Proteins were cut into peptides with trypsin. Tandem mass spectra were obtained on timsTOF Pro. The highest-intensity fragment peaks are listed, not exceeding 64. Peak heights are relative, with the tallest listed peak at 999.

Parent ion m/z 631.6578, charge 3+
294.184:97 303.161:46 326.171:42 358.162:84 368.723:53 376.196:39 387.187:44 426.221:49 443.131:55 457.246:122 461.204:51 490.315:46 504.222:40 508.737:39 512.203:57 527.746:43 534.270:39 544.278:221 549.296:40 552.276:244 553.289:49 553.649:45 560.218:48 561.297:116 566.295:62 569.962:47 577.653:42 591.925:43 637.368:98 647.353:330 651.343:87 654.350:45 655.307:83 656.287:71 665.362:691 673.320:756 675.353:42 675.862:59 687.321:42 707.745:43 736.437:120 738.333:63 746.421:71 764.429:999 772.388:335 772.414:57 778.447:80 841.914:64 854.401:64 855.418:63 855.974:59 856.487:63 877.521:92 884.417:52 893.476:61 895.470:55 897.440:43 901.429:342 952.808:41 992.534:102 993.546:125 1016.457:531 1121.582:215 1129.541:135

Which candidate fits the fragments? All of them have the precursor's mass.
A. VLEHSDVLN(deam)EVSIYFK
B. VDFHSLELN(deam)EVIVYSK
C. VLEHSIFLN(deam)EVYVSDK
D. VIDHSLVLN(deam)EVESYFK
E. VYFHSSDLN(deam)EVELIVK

VIDHSLVLN(deam)EVESYFK, listed as D. Ion matches (b and y): 5 for A, 2 for B, 3 for C, 18 for D and 1 for E.

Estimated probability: 0.99
Marked peaks: 764.429 b(7)+; 673.320 y(5)+; 665.362 b(6)+; 1016.457 y(8)+; 901.429 y(7)+; 772.388 y(6)+; 647.353 b(6)-H2O+; 552.276 b(5)+; 544.278 y(4)+; 1121.582 b(10)+; 1129.541 y(9)+; 457.246 y(3)+; 736.437 a(7)+; 561.297 b(10)++; 992.534 b(9)+; 637.368 a(6)+; 294.184 y(2)+; 877.521 b(8)+; 358.162 int LN(deam)E; 655.307 y(5)-H2O+; 746.421 b(7)-H2O+; 656.287 y(5)-NH3+; 897.440 y(15)++; 675.353 b(12)++; 508.737 y(8)++; 534.270 b(5)-H2O+